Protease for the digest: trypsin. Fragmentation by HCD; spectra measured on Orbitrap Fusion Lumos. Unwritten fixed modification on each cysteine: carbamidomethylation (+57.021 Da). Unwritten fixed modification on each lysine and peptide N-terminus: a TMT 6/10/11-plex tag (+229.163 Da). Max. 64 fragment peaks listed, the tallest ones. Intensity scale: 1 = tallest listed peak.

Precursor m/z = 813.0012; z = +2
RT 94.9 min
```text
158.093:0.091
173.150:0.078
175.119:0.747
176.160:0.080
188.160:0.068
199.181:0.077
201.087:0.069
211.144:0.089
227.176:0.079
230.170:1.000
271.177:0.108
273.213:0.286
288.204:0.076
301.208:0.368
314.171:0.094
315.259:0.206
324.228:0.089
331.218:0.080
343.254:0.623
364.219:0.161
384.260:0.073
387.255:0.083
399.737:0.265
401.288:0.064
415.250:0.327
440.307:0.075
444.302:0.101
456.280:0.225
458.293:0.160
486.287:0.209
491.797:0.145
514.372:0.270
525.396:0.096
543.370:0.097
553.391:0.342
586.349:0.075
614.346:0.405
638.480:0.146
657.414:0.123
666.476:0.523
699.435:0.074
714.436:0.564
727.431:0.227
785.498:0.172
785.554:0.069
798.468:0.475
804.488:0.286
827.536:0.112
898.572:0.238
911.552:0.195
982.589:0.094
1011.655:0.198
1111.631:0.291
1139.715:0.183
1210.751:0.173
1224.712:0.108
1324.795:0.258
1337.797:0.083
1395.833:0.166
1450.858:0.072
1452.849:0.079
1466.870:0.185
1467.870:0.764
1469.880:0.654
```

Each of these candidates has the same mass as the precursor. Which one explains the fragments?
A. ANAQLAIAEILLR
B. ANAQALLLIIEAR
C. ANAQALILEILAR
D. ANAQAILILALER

ANAQLAIAEILLR, listed as A.

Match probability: 0.99
What each peak is:
158.09	y1-NH3
175.12	y1
199.18	internal-IL-CO
201.09	internal-AE
227.18	internal-IL
230.17	whole tag
271.18	y2-NH3
273.21	a1
288.20	y2
301.21	b1
314.17	internal-IAE
384.26	y3-NH3
387.26	a2
401.29	y3
415.25	b2
458.29	a3
486.29	b3
514.37	y4
586.35	a4
614.35	b4
699.44	a5
727.43	b5
798.47	b6
804.49	precursor-NH3^2+
827.54	y7
898.57	y8
911.55	b7
982.59	b8
1011.66	y9
1111.63	b9
1139.72	y10
1210.75	y11
1224.71	b10
1324.80	y12
1337.80	b11